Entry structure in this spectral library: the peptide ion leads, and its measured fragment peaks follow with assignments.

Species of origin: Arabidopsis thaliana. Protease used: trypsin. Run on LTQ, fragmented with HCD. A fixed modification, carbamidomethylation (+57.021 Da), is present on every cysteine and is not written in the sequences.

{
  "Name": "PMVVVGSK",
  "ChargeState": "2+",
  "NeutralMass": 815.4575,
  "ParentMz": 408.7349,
  "peaks": {"101.071": 5,"102.055": 9,"104.053": [4, "M immonium"],"110.071": 29,"120.081": 100,"128.107": 4,"129.102": [54, "y1-H2O"],"130.065": 9,"130.086": [34, "y1-NH3"],"131.080": 4,"136.076": 36,"141.066": 9,"141.102": 4,"143.118": 26,"147.112": [66, "y1"],"153.102": 29,"155.080": 4,"156.076": 4,"157.133": 20,"158.092": 5,"159.076": 35,"159.091": 7,"171.113": 10,"171.149": 12,"173.091": 6,"173.128": 15,"175.119": 38,"183.077": 4,"185.128": 7,"185.165": 15,"186.123": 4,"187.071": 10,"187.144": 4,"197.128": 4,"199.143": 7,"199.180": 6,"200.102": 7,"201.104": [34, "a2"],"201.123": 7,"204.133": 7,"207.112": 4,"215.139": 9,"218.148": 4,"223.154": 5,"226.118": [4, "internal VGS-H2O"],"229.099": [18, "b2"],"231.115": 5,"233.164": 10,"234.143": [6, "y2"],"235.107": 6,"244.129": [5, "internal VGS"],"246.181": 10,"249.123": 18,"251.101": 5,"258.143": 5,"259.091": 5,"260.196": 8,"262.138": 5,"277.116": 5,"279.652": 11,"288.202": 5,"291.165": [17, "y3"],"293.112": 4,"294.183": 8,"310.174": 6,"328.167": [6, "b3"],"330.184": [4, "internal MVV"],"359.190": 7,"373.169": 5,"390.237": [18, "y4"],"392.189": 4,"400.156": 4,"400.212": 4,"416.262": 4,"417.241": 7,"418.231": 6,"422.154": 4,"432.252": 4,"453.207": 5,"482.259": 4,"483.262": 6,"489.304": [12, "y5"],"503.281": 5,"505.278": 4,"532.268": 4,"538.289": 8,"558.297": 16,"588.370": [25, "y6"],"592.303": 4,"602.333": 11,"603.327": 7,"616.368": 7,"617.356": 10,"632.354": 6,"647.300": 10,"667.330": 6,"668.331": 7,"717.412": 7,"719.410": [22, "y7"],"728.385": 4}
}
Confidence in the match: high